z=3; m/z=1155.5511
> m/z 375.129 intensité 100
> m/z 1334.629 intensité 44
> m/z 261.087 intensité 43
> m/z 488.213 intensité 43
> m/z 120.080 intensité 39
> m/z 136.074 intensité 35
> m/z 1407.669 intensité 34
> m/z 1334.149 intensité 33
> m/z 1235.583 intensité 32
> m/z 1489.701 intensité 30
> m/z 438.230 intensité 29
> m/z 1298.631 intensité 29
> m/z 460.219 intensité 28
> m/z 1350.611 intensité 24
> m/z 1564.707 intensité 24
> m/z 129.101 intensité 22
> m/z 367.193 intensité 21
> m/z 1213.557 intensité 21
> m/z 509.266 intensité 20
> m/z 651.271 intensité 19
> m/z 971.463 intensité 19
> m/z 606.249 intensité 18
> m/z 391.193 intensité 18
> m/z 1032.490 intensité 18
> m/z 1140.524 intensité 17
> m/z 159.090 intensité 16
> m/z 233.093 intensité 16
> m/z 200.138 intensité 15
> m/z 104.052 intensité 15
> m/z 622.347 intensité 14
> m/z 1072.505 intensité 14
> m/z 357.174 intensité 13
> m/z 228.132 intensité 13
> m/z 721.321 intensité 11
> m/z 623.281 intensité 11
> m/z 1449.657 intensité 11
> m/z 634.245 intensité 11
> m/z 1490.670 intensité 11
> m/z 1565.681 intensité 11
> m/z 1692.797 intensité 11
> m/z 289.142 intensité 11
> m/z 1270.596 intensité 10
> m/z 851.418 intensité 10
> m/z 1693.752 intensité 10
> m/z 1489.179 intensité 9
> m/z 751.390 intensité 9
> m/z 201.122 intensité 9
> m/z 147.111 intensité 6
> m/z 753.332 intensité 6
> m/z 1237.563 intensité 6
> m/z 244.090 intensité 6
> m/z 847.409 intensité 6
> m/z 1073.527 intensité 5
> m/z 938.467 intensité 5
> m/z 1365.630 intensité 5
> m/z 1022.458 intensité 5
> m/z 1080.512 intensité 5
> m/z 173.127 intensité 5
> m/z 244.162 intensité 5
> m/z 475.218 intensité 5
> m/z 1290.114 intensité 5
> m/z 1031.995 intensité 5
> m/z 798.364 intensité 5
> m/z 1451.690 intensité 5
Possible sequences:
1. MENLYFAGLFTDGELAKDVDYTGYELAAGYK: almost certain
Chemical formula: C159H230N34O51S | Theoretical neutral mass: 3463.6170 Da | Explained intensity: 73% | Cleavages seen: 20 of 30 | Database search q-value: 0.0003 | From protein: Outer membrane protein U (ompU, P0C6Q6) | Neutral mass: 3463.631 Da
Fragment ions:
* 147.111 = y1
* 367.193 = y3
* 438.230 = y4
* 509.266 = y5
* 622.347 = y6
* 751.390 = y7
* 971.463 = y9
* 1235.583 = y11
* 1350.611 = y12
* 1449.657 = y13
* 1564.707 = y14
* 1692.797 = y15
* 1031.995 = y19(2+)
* 1213.557 = y22(2+)
* 1298.631 = y24(2+)
* 1334.149 = y25(2+)
* 1407.669 = y26(2+)
* 1489.179 = y27(2+)
* 261.087 = b2
* 375.129 = b3
* 488.213 = b4
* 651.271 = b5
* 129.101 = y1-H2O
* 1080.512 = y20-H2O(2+)
* 1290.114 = y24-NH3(2+)
* 634.245 = b5-NH3
* 1022.458 = b9-NH3
* 233.093 = a2
* 460.219 = a4
* 623.281 = a5
* 200.138 = int. AK
* 228.132 = int. NL
* 244.090 = int. EN
* 357.174 = int. ENL
* 391.193 = int. NLY
* 104.052 = imm. M
* 120.080 = imm. F
* 136.074 = imm. Y

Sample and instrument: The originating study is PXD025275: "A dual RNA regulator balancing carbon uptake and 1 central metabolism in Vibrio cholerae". Species: Vibrio cholerae O1 biovar El Tor str. N16961. The sample: material: cell lysate immunoprecipitate; genotype: wild type with empty vector control; treatment: anti-FLAG pull-down; medium: LB; time: mid-log phase. The proteins underwent trypsin digestion. Spectra from Q Exactive Plus, fragmentation method HCD.